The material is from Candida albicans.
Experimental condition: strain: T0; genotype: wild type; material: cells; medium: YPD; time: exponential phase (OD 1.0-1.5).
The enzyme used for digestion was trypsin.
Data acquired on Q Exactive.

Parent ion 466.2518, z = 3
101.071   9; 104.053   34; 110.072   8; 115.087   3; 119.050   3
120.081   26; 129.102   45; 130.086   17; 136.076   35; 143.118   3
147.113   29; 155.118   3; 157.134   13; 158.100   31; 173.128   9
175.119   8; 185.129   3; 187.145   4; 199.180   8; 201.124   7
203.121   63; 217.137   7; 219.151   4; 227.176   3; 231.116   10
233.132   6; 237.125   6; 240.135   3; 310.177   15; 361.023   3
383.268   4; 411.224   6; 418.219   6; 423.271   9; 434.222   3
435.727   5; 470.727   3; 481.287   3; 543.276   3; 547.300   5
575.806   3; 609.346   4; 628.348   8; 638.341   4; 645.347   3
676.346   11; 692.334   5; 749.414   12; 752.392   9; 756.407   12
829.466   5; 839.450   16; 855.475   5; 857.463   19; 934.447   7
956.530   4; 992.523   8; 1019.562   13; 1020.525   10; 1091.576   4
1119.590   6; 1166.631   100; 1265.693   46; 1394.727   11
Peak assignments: [(147.113, "y1"), (310.177, "y2"), (411.224, "y3"), (749.414, "y6"), (1019.562, "y8"), (1166.631, "y9"), (1265.693, "y10"), (231.116, "b2"), (129.102, "y1-H2O"), (130.086, "y1-NH3"), (203.121, "a2"), (418.219, "internal FNR"), (481.287, "internal NRPI"), (101.071, "Q immonium"), (104.053, "M immonium"), (120.081, "F immonium"), (136.076, "Y immonium")]
Best match: MVFNRPIQTYK (prob. 0.99)
PTMs: none
Monoisotopic mass: 1395.7333 Da
Error: +0.2 ppm
Intensity explained: 59%
Cleavages seen: 7 of 10
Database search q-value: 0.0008
Organism: Candida albicans
Precursor neutral mass: 1395.734 Da
Order not fixed by the main ion series: N4-R5, P6-Q8